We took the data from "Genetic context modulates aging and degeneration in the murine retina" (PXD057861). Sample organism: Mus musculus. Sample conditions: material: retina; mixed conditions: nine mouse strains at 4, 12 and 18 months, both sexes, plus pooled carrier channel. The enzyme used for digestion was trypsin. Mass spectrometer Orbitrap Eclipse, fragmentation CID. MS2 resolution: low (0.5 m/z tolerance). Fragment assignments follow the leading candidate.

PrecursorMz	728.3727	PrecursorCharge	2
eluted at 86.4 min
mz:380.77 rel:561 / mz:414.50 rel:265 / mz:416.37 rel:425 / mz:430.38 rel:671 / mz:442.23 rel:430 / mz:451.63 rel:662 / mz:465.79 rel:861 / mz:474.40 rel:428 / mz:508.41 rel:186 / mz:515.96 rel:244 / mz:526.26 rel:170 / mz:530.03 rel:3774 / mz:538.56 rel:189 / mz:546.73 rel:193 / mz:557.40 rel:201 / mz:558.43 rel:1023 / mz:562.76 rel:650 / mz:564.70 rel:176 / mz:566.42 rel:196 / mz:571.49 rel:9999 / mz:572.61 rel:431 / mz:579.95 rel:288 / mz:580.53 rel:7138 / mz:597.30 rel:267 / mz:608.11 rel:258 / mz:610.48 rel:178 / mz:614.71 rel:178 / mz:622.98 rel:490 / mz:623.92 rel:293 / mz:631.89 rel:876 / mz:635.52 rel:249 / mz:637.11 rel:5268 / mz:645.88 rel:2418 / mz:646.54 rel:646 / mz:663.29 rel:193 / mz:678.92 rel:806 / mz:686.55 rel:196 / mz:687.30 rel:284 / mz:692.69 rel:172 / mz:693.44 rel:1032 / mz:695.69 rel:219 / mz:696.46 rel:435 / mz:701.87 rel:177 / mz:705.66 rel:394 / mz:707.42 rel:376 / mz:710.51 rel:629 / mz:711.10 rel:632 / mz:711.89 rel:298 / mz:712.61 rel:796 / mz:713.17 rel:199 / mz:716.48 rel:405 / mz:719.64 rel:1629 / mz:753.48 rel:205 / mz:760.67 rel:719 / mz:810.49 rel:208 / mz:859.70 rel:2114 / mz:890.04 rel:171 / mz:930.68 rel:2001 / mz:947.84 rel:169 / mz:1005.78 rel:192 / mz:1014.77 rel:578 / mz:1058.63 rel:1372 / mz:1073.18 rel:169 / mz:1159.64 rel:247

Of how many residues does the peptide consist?
Number of residues: 10.

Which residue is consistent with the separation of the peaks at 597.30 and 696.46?
Gap of 99.16 observed, consistent with residue mass 99.07 for valine (V).

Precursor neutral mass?
1454.731 Da, the result of (m/z minus 1.00728) times 2.

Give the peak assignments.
{"y5": 597.30, "y6 +V": 696.46, "y7 +N": 810.49, "y9 +GF": 1014.77, "b1 +[TMTpro]-H": 442.23, "b3 +GF": 646.54, "b4 +N": 760.67, "b5 +V": 859.70, "b6 +A": 930.68, "b6 2+": 465.79, "b7 +Q": 1058.63, "b7 2+": 530.03, "b8 +T": 1159.64, "b8 2+": 580.53, "b9 2+ +M": 645.88, "b8-H2O 2+": 571.49, "b9-H2O 2+": 637.11, "a1": 414.50, "precursor-H2O 2+": 719.64}

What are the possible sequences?
[TMTpro]-HGFNVAQTMF, 99%

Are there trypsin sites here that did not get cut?
No missed sites.

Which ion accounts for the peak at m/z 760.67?
m/z 760.67 is b4: the first 4 residues (HGFN), charge 1+.

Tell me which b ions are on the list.
b1, b3, b4, b5, b6, b7, b8 and b9.